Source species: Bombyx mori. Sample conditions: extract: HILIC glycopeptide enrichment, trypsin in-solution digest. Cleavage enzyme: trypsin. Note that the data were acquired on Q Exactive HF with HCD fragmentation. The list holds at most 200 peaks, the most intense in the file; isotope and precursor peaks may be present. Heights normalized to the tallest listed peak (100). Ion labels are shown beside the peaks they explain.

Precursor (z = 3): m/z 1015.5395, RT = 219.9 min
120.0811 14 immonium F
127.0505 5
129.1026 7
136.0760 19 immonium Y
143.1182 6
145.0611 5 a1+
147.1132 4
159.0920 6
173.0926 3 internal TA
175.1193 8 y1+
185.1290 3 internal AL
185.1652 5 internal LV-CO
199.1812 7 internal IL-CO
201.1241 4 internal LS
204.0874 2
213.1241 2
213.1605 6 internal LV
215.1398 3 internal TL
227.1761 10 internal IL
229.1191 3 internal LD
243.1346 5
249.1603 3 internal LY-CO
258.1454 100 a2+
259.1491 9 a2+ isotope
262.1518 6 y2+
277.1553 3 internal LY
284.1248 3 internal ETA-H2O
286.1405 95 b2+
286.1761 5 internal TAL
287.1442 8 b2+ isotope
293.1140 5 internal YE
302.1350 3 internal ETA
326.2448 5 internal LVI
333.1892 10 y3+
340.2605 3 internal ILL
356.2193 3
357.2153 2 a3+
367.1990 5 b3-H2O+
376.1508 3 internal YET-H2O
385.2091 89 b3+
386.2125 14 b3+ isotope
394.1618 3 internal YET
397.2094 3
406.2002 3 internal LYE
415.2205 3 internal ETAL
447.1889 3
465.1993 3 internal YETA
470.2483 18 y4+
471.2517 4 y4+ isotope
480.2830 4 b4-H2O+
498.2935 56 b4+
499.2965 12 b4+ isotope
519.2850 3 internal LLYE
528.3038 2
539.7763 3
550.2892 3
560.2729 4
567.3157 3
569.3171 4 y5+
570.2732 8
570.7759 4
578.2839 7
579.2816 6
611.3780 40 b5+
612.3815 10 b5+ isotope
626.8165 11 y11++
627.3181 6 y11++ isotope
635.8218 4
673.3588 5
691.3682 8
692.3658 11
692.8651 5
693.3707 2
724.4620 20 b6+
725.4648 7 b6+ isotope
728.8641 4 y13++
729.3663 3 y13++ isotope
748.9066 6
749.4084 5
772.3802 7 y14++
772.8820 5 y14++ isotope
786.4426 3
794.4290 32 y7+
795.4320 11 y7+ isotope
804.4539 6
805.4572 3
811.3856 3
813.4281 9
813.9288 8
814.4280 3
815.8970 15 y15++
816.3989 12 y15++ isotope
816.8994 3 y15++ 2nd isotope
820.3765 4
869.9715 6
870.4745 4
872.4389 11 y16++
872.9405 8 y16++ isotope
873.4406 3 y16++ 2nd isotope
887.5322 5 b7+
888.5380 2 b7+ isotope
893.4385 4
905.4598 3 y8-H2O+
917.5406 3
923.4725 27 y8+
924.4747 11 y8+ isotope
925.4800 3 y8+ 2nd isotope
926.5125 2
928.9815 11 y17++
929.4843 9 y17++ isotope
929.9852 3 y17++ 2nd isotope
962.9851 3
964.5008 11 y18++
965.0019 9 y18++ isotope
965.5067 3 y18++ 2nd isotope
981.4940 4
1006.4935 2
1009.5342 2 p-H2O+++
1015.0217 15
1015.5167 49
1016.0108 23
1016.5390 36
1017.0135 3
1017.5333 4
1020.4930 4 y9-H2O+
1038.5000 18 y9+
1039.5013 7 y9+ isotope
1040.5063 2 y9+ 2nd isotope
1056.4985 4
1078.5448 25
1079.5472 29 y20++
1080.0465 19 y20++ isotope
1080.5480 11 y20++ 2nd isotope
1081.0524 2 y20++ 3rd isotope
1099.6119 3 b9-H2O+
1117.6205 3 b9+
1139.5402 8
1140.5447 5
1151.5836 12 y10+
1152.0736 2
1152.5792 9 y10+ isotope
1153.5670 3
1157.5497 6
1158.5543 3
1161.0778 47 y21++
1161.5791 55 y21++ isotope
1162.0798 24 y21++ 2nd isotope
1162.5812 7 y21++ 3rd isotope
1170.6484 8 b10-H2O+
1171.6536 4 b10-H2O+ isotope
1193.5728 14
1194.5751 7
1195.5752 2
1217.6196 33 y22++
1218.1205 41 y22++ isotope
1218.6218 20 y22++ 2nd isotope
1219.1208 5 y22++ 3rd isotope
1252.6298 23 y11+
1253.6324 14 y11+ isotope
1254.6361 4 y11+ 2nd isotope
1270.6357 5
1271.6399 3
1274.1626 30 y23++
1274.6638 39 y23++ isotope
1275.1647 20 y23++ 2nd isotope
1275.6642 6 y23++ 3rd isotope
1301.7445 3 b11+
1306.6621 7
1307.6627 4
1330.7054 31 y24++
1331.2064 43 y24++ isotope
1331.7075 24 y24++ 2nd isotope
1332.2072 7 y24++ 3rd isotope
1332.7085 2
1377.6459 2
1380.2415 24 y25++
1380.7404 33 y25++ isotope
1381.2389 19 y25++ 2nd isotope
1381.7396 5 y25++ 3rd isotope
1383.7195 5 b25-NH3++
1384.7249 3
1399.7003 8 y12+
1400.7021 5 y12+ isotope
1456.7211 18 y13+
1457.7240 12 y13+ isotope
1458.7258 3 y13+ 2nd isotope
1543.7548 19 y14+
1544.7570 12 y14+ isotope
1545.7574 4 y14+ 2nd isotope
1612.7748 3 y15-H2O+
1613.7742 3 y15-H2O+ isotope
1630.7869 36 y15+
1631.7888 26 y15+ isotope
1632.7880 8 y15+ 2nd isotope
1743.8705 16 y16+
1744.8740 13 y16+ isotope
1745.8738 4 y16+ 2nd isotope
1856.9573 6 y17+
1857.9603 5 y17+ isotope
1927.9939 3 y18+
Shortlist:
1) [+57.0215]-DLVILLYETALLSSGFTLDEPQVHASR (more likely than not, 70%)